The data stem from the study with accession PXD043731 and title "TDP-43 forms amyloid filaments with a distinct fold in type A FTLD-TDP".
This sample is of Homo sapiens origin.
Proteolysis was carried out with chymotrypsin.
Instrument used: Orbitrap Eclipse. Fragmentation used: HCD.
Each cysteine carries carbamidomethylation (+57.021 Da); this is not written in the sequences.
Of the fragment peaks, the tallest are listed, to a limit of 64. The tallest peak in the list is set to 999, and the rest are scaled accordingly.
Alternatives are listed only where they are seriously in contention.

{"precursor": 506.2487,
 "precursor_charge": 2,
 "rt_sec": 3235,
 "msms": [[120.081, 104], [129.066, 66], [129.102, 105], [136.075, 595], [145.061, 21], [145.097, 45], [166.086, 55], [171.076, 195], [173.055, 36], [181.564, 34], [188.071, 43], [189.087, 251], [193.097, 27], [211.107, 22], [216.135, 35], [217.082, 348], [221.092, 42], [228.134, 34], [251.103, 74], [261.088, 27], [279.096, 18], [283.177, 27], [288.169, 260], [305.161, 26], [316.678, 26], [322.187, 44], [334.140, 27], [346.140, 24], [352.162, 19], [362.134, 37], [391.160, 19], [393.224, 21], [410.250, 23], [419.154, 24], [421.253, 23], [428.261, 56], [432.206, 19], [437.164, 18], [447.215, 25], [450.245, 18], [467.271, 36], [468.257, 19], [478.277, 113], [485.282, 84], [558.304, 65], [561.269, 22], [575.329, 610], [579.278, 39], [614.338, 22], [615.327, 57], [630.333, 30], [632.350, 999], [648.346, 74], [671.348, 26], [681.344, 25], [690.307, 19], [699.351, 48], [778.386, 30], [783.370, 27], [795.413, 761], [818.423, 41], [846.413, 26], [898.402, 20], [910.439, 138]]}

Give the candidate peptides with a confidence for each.
#1 TDYGPGVRF (almost certain)

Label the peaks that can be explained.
[(120.081, "Imm-F"), (136.075, "Imm-Y"), (166.086, "y1"), (189.087, "a2"), (193.097, "internal-YG-CO"), (217.082, "b2"), (221.092, "internal-YG"), (251.103, "internal-DY-CO"), (279.096, "internal-DY"), (288.169, "y5^2"), (305.161, "y2-NH3"), (316.678, "y6^2"), (322.187, "y2"), (362.134, "b3-H2O"), (410.250, "internal-PGVR"), (419.154, "b4-H2O"), (421.253, "y3"), (437.164, "b4"), (447.215, "y8-NH3^2"), (478.277, "y4"), (558.304, "y5-NH3"), (575.329, "y5"), (615.327, "y6-NH3"), (632.350, "y6"), (690.307, "b7"), (778.386, "y7-NH3"), (795.413, "y7"), (846.413, "b8"), (910.439, "y8")]

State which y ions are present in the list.
y1, y2, y3, y4, y5, y6, y7 and y8.